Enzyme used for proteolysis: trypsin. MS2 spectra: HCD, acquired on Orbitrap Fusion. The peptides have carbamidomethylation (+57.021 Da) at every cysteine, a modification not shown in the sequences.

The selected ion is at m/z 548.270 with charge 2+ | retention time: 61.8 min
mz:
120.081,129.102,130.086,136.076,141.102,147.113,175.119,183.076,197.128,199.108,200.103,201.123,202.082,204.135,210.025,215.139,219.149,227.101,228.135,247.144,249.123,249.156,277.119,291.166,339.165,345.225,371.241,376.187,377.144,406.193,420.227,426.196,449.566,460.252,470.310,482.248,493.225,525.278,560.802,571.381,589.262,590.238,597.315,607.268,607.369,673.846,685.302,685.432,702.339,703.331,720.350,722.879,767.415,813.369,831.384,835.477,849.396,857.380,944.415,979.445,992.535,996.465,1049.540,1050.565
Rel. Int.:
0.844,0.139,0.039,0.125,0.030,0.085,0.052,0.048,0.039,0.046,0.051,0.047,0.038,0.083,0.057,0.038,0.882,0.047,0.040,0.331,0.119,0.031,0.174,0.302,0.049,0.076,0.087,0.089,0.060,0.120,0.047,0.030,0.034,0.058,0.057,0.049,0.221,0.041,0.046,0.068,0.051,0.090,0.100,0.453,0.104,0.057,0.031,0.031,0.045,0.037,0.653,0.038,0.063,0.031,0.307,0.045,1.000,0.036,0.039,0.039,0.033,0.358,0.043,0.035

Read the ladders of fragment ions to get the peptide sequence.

Charge 2+ and m/z 548.270 put the neutral mass of the precursor at 1094.525 Da.

The y ions, taken from the C-terminus, build up from water plus a proton (19.018):
y1 147.113: +128.095 = K
y2 204.135: +57.022 = G
y3 291.166: +87.031 = S
y4 406.193: +115.027 = D
y5 493.225: +87.032 = S
y6 607.268: +114.043 = N
y7 720.350: +113.082 = L/I
y8 849.396: +129.046 = E
y9 996.465: +147.069 = F
From the last y ion to the intact peptide (MH+): 99.07 = V

Beginning at a proton (1.007), read the b ions from the N-terminus:
b2 247.144: +246.137 = a gap (could be F + V, in either order)
b3 376.187: +129.043 = E

Result: VFELNSDSGK, 1094.524 Da (calculated). The mass differences alone cannot distinguish L from I.

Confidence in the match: 0.99
Peak identities: 147.113 (y1), 204.135 (y2), 291.166 (y3), 406.193 (y4), 493.225 (y5), 607.268 (y6), 720.350 (y7), 849.396 (y8), 996.465 (y9), 247.144 (b2), 376.187 (b3), 129.102 (y1-H2O), 130.086 (y1-NH3), 589.262 (y6-H2O), 590.238 (y6-NH3), 702.339 (y7-H2O), 703.331 (y7-NH3), 831.384 (y8-H2O), 979.445 (y9-NH3), 219.149 (a2), 202.082 (NS internal), 228.135 (LN internal), 249.123 (FE-CO internal), 277.119 (FE internal), 120.081 (F immonium)